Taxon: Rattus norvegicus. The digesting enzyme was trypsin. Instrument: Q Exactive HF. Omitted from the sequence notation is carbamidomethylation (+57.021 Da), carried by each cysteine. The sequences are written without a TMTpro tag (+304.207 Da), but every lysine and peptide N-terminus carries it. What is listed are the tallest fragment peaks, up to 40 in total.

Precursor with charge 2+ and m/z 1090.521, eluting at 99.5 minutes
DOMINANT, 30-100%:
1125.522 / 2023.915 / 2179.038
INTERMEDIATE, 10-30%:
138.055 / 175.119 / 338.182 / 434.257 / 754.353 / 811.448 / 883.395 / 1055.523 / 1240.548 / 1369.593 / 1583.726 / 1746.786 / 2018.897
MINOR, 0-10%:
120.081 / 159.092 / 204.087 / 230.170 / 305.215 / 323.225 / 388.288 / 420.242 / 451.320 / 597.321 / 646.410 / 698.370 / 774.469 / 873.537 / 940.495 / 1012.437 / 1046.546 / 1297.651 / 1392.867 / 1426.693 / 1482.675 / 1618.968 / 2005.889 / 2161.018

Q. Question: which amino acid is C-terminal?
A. R (arginine).

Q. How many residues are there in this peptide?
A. 14 residues in total.

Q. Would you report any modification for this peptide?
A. No modification to report.

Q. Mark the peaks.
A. y(1) +R (175.119), y(2) +Y (338.182), y(5) +WTE (754.353), y(6) +E (883.395), y(7) +E (1012.437), y(8) +L (1125.522), y(9) +D (1240.548), y(10) +E (1369.593), y(11) +I (1482.675), y(12) +T (1583.726), y(13) +Y (1746.786), b(1) +E (434.257), b(2) +Y (597.321), b(3) +T (698.370), b(4) +I (811.448), b(5) +E (940.495), b(6) +D (1055.523), b(8) +LE (1297.651), b(9) +E (1426.693), W immonium (159.092), cleaved tag (305.215)

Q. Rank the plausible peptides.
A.
1) EYTIEDLEEWTEYR (confidence 99%)

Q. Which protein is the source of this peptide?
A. Sidekick cell adhesion molecule 2 (Sdk2, A0A0G2K999), residues 1162 to 1175.

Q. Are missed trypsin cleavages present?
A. None present.

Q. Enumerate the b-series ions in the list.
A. b1, b2, b3, b4, b5, b6, b8 and b9.

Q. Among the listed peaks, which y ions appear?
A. y1, y2, y5, y6, y7, y8, y9, y10, y11, y12 and y13.